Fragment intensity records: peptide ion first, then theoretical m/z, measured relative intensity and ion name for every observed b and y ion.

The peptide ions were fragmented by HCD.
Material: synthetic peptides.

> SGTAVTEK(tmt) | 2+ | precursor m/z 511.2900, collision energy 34
246.108 <11.0%> <b_3>, 317.146 <19.0%> <b_4>, 353.221 <1.0%> <y_4++>, 376.276 <19.0%> <y_1>, 416.214 <8.0%> <b_5>
505.318 <26.0%> <y_2>, 517.262 <2.0%> <b_6>, 606.366 <100.0%> <y_3>, 705.434 <30.0%> <y_4>, 776.472 <8.0%> <y_5>

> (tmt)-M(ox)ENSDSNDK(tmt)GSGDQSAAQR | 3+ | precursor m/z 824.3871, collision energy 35
175.119 <34.0%> <y_1>, 303.178 <5.0%> <y_2>, 374.215 <6.0%> <y_3>, 377.206 <5.0%> <b_1>, 445.252 <6.0%> <y_4>
532.284 <7.0%> <y_5>, 660.342 <82.0%> <y_6>, 667.355 <100.0%> <y_11++>, 724.868 <6.0%> <y_12++>, 775.369 <12.0%> <y_7>
822.350 <12.0%> <b_5>, 825.406 <88.0%> <y_14++>, 832.391 <10.0%> <y_8>, 882.919 <5.0%> <y_15++>, 906.410 <9.0%> <b_13++>
919.423 <4.0%> <y_9>, 926.435 <5.0%> <y_16++>, 976.444 <23.0%> <y_10>, 983.457 <11.0%> <y_17++>, 1047.978 <16.0%> <y_18++>
1138.452 <9.0%> <b_8>, 1333.702 <5.0%> <y_11>

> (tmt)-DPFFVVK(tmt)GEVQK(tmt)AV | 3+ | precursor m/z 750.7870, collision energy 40
345.197 <100.0%> <b_1>, 442.250 <4.0%> <b_2>, 546.381 <11.0%> <y_3>, 589.318 <12.0%> <b_3>, 646.394 <10.0%> <b_7++>
658.919 <9.0%> <y_8++>, 674.440 <13.0%> <y_4>, 736.387 <21.0%> <b_4>, 739.426 <10.0%> <b_9++>, 757.987 <6.0%> <y_10++>
773.508 <9.0%> <y_5>, 788.961 <5.0%> <b_10++>, 831.521 <7.0%> <y_11++>, 835.455 <16.0%> <b_5>, 852.990 <7.0%> <b_11++>
902.551 <3.0%> <y_6>, 934.524 <8.0%> <b_6>, 953.582 <28.0%> <y_13++>, 959.572 <23.0%> <y_7>, 1316.830 <7.0%> <y_8>
1415.899 <3.0%> <y_9>

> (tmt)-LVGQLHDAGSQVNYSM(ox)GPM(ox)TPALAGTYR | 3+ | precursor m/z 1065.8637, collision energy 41
175.119 <27.0%> <y_1>, 338.182 <10.0%> <y_2>, 343.254 <36.0%> <b_1>, 439.276 <24.0%> <b_6++>, 442.323 <26.0%> <b_2>
496.251 <17.0%> <y_4>, 496.790 <100.0%> <b_7++>, 499.344 <21.0%> <b_3>, 532.309 <36.0%> <b_8++>, 560.819 <36.0%> <b_9++>
567.289 <20.0%> <y_5>, 604.335 <21.0%> <b_10++>, 627.403 <97.0%> <b_4>, 668.365 <19.0%> <b_11++>, 680.373 <10.0%> <y_6>
717.899 <5.0%> <b_12++>, 740.487 <72.0%> <b_5>, 751.410 <5.0%> <y_7>, 774.920 <6.0%> <b_13++>, 848.462 <69.0%> <y_8>
877.546 <12.0%> <b_6>, 949.510 <12.0%> <y_9>, 992.573 <20.0%> <b_7>, 1063.610 <5.0%> <b_8>, 1120.631 <4.0%> <b_9>
1193.598 <2.0%> <y_11>, 1250.620 <2.0%> <y_12>, 1335.722 <2.0%> <b_11>

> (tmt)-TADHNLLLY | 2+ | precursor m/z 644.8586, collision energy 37
327.674 <29.0%> <b_4++>, 384.696 <100.0%> <b_5++>, 441.238 <19.0%> <b_6++>, 497.780 <1.0%> <b_7++>, 517.282 <14.0%> <b_3>
654.341 <7.0%> <b_4>, 768.384 <3.0%> <b_5>

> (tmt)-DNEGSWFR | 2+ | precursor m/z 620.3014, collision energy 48
175.119 <100.0%> <y_1>, 322.187 <16.0%> <y_2>, 345.197 <49.0%> <b_1>, 459.240 <33.0%> <b_2>, 508.267 <7.0%> <y_3>
588.283 <30.0%> <b_3>, 595.299 <3.0%> <y_4>, 645.304 <43.0%> <b_4>, 652.320 <21.0%> <y_5>, 732.336 <37.0%> <b_5>
781.363 <3.0%> <y_6>, 895.406 <18.0%> <y_7>, 918.415 <2.0%> <b_6>

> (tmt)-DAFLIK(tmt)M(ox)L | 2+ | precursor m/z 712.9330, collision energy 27
345.197 <63.0%> <b_1>, 416.234 <39.0%> <b_2>, 563.303 <39.0%> <b_3>, 573.868 <100.0%> <b_6++>, 636.395 <45.0%> <y_3>
647.386 <74.0%> <b_7++>, 676.387 <49.0%> <b_4>, 749.479 <29.0%> <y_4>, 789.471 <43.0%> <b_5>, 862.563 <17.0%> <y_5>
1080.669 <19.0%> <y_7>

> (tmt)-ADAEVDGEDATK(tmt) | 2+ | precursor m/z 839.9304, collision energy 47
301.207 <26.0%> <b_1>, 376.276 <26.0%> <y_1>, 416.234 <100.0%> <b_2>, 477.323 <12.0%> <y_2>, 487.271 <26.0%> <b_3>
548.361 <18.0%> <y_3>, 616.314 <39.0%> <b_4>, 663.387 <4.0%> <y_4>, 715.382 <5.0%> <b_5>, 830.409 <12.0%> <b_6>
849.452 <6.0%> <y_6>, 887.431 <2.0%> <b_7>, 964.478 <1.0%> <y_7>, 1016.473 <1.0%> <b_8>, 1131.500 <4.0%> <b_9>

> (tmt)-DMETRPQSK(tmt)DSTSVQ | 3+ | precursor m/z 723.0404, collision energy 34
147.076 <97.1%> <y_1>, 246.145 <22.9%> <y_2>, 345.197 <62.8%> <b_1>, 431.718 <45.7%> <b_5++>, 434.225 <2.9%> <y_4>
476.238 <22.9%> <b_2>, 521.257 <2.9%> <y_5>, 605.280 <100.0%> <b_3>, 653.346 <11.4%> <y_10++>, 706.328 <20.0%> <b_4>
731.397 <5.7%> <y_11++>, 781.920 <80.0%> <y_12++>, 823.932 <20.0%> <b_10++>, 862.429 <8.6%> <b_5>, 911.962 <42.9%> <y_14++>
917.972 <14.3%> <b_12++>, 961.488 <22.9%> <b_13++>, 1011.022 <11.4%> <b_14++>, 1080.573 <5.7%> <y_8>, 1305.685 <14.3%> <y_10>